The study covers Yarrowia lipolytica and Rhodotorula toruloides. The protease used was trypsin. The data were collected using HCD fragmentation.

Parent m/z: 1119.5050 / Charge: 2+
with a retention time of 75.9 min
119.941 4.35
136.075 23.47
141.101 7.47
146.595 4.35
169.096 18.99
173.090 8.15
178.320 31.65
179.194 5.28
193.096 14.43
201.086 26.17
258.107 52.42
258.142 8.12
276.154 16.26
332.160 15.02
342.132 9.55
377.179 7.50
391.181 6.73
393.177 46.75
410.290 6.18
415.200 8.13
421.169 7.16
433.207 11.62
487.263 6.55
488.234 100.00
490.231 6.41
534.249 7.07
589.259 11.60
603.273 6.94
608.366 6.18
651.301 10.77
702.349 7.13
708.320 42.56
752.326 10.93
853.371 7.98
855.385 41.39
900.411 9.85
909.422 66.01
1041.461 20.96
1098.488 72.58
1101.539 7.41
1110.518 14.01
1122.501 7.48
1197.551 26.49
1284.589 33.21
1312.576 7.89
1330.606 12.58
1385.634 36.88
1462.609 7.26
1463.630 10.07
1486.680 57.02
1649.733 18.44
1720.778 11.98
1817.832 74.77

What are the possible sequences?
AEGYPAYTTSVGWFGYPDEK, 99%

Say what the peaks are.
y4 488.234, y16 1817.832, y9 1098.488, y16^2+ 909.422, y13 1486.680, b3 258.107, a4 393.177, y6 708.320, y7 855.385, y12 1385.634, y11 1284.589, b12 1197.551, b2 201.086, Imm-Y 136.075, b10 1041.461, int. PA 169.096, y14 1649.733, y2 276.154, int. YPA 332.160, y15 1720.778, int. PAYT 433.207, b6 589.259, b7 752.326, y5 651.301, y16-18^2+ 900.411, a2 173.090, y2-18 258.142, b8 853.371, b11-18 1122.501, int. PA-28 141.101, b4 421.169, y3 391.181

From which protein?
Mandelate racemase/muconate lactonizing enzyme (Rt10032_c03g1455, A0A511KAP4, Rhodotorula toruloides), residues 606 to 625; the same sequence is also encoded elsewhere (other genes: 2).

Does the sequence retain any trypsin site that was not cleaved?
No missed cleavages.

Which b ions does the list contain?
b2, b3, b4, b6, b7, b8, b10 and b12.

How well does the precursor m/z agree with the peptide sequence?
The m/z should be 1119.5049 in theory, so the error is +0.1 ppm.